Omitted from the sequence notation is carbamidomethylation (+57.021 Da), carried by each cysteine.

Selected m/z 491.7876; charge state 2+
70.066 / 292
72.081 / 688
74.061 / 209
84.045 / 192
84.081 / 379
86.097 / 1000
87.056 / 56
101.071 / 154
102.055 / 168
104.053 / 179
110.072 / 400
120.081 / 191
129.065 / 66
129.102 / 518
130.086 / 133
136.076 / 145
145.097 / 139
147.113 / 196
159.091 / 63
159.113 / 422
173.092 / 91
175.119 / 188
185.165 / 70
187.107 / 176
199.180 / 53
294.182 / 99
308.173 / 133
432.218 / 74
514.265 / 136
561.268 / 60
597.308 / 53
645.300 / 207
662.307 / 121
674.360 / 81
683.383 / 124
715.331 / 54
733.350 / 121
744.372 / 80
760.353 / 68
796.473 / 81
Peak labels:
immonium L/I 86.097
immonium V 72.081
y1-H2O 129.102
a2 159.113
immonium H 110.072
immonium K-NH3 84.081
immonium T 74.061
y1 147.113
immonium Q-NH3 84.045
b2 187.107
immonium Q 101.071
int IGH 308.173
y1-NH3 130.086
y6 683.383
y7 796.473
Top hit: SVIGHLQTK, probability 90%
PTMs: none
Monoisotopic mass: 981.5607 Da
Bonds covered: 3 of 8
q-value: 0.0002
Source protein: Isocitrate dehydrogenase [NAD] subunit beta, mitochondrial (IDH3B, O43837)
Residues: 375-383
Stretches of unproven order: S1-V2, G4-T8

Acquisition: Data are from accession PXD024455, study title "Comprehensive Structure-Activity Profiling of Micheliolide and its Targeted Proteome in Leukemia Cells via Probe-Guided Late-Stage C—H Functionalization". The analysed material came from Homo sapiens. Proteins were digested with trypsin. Spectra were acquired by HCD fragmentation; the instrument was Q Exactive Plus.